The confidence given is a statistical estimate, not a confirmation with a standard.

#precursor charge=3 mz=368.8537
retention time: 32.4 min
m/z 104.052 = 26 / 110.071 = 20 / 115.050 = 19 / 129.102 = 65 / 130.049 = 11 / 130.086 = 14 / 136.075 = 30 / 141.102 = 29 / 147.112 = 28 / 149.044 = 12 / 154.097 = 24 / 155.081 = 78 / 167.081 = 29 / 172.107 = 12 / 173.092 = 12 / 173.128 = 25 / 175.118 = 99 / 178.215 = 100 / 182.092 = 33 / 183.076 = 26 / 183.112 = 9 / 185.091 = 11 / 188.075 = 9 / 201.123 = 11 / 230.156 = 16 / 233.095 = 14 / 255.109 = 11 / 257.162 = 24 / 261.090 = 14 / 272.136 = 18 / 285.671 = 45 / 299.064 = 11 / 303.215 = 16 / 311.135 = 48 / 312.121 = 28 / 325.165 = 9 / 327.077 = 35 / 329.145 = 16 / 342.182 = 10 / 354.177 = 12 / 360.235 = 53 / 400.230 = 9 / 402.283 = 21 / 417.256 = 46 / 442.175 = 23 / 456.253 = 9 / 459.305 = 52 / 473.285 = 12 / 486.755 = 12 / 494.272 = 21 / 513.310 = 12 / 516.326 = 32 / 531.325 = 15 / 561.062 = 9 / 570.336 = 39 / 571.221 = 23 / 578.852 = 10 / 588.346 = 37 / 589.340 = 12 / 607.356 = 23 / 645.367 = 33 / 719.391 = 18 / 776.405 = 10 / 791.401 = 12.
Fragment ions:
104.05	immonium M
172.11	a2
175.12	y1
182.09	b2-H2O
183.08	b2-NH3
311.14	b3-H2O
312.12	b3-NH3
329.15	b3
400.23	y2-NH3
417.26	y2
442.18	b4-H2O
516.33	y3
571.22	b5-H2O
645.37	y4
776.41	y5
Candidates:
1. QAEMEVK[+114.0429]R: 99%
Molecular formula: C44H77N15O16S; Monoisotopic mass: 1103.5393 Da; Mass error: -0.1 ppm; Source protein: UBX domain-containing protein 4 (UBXN4, Q92575); Neutral mass: 1103.539 Da; Order not fixed by the main ion series: Q1-E3

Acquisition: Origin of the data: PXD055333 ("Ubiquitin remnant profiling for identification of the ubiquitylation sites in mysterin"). Organism(s): Homo sapiens. Protease for the digest: trypsin. The mass spectrometer used was Orbitrap Fusion Lumos, with HCD as the fragmentation method.